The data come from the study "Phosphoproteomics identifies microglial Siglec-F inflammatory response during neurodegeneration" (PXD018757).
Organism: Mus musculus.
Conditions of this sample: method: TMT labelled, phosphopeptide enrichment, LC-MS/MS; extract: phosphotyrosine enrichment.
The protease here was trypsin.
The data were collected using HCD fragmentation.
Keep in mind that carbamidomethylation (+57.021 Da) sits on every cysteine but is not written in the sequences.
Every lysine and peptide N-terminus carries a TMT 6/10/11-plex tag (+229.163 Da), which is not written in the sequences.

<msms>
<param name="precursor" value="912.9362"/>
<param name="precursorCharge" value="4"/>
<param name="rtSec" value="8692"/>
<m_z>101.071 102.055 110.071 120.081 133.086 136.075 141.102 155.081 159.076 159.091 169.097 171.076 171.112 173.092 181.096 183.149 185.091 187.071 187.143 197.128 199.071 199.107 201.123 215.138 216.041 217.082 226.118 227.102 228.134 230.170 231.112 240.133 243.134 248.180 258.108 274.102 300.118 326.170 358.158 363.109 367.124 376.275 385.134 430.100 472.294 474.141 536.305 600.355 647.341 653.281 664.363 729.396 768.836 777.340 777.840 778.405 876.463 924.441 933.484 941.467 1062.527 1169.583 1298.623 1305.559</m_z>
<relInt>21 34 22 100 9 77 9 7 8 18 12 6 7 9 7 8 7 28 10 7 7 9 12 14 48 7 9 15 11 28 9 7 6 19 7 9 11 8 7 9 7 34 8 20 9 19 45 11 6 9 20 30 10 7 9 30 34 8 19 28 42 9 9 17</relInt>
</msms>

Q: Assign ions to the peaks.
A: 101.071 immonium Q; 102.055 immonium E; 120.081 immonium F; 136.075 immonium Y; 155.081 internal TA-H2O; 159.076 internal GE-CO; 173.092 internal TA; 187.071 internal GE; 187.143 internal TL-CO; 197.128 internal TL-H2O; 199.071 internal DT-H2O; 215.138 internal TL; 216.041 immonium Y(ph); 217.082 internal DT; 228.134 internal VQ; 230.170 tag ion; 243.134 internal LE; 258.108 internal EQ; 274.102 internal GDT; 358.158 internal LED; 376.275 y1; 430.100 internal GEY(+79.97); 472.294 b2; 536.305 y2; 600.355 b3; 647.341 y3-NH3; 664.363 y3; 729.396 b4; 778.405 y4; 876.463 b5; 924.441 y5-NH3; 933.484 b6; 941.467 y5; 1062.527 b7; 1169.583 y7; 1298.623 y8; 1305.559 b8

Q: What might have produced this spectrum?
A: LEQEFGEY(+79.97)FTAIVQGDTLEDIYNQCK - 99%

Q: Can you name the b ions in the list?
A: b2, b3, b4, b5, b6, b7 and b8.

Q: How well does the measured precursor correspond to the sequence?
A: The calculated m/z equals 912.9360; accordingly, the error equals +0.2 ppm.

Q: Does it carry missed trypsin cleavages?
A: Missed cleavages: none.